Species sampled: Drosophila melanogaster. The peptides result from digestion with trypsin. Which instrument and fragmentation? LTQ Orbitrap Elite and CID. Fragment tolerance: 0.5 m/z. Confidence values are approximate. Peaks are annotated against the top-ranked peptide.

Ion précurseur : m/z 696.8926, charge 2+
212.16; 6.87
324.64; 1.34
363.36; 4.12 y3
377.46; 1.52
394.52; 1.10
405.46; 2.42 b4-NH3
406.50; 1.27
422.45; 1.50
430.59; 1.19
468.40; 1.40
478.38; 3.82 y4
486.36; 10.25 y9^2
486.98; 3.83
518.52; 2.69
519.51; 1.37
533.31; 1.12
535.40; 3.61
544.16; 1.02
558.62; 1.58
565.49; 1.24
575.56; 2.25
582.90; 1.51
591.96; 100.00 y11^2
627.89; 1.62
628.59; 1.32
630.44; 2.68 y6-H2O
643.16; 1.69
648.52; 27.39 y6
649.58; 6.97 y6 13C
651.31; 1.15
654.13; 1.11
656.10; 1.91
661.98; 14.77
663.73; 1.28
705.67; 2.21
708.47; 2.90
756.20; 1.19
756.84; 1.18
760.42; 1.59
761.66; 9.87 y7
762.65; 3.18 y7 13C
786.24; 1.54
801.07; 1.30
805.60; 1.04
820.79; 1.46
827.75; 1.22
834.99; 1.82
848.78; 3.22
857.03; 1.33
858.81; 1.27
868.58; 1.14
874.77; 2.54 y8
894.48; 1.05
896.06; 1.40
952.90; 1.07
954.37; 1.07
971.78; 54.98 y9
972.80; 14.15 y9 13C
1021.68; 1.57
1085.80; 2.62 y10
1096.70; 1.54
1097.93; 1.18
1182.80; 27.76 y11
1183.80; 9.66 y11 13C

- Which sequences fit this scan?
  {"PIPNPLLGLDSTR": "confident, 98%"}

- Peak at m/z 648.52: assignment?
  m/z 648.52 is labelled y6, which refers to the last 6 residues (GLDSTR), charge 1+.